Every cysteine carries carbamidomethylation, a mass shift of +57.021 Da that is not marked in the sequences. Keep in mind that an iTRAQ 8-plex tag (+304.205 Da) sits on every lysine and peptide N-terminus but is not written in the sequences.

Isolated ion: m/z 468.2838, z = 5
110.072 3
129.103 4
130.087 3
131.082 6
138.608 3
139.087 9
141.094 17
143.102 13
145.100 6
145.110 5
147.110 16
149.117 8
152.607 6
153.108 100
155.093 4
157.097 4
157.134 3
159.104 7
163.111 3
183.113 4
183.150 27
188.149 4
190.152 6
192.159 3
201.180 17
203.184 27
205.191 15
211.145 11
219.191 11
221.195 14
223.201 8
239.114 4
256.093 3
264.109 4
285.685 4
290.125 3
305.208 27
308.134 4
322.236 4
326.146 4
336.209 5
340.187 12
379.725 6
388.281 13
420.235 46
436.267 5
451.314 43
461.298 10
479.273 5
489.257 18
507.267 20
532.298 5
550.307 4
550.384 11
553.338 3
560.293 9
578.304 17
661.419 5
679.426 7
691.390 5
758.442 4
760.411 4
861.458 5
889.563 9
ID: DSALSTHKPIEVK
Probability: 0.99
Modifications: only the fixed ones; Formula: C83[13C]21H177N26[15N]3O30; Calculated monoisotopic mass: 2336.3832 Da; Precursor error: -0.2 ppm; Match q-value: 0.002; Order not fixed by the main ion series: S5-K8, P9-I10
Peak assignments:
- imm H, 110.072
- internal STH-H2O, 308.134
- internal STH, 326.146
- internal PIE, 340.187
- b1, 420.235
- y1, 451.314
- a2, 479.273
- b2-H2O, 489.257
- b2, 507.267
- a3, 550.307
- y2, 550.384
- b3-H2O, 560.293
- b3, 578.304
- y3-H2O, 661.419
- y3, 679.426
- b4, 691.390
- internal STHK, 758.442
- b5-H2O, 760.411
- b6-H2O, 861.458
- y5, 889.563

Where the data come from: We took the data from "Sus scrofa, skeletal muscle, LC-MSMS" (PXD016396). Sample: Sus scrofa domesticus. Conditions of this sample: run type: fraction series; strain: Duroc x Landrace x Large White crossbred; material: longissimus dorsi skeletal muscle; multiplexed diets: control (1.31% lysine), lysine deficiency (0.83% lysine), lysine rescue, pooled reference; fraction: 12. The digesting enzyme was trypsin. Measured on Orbitrap Fusion (HCD).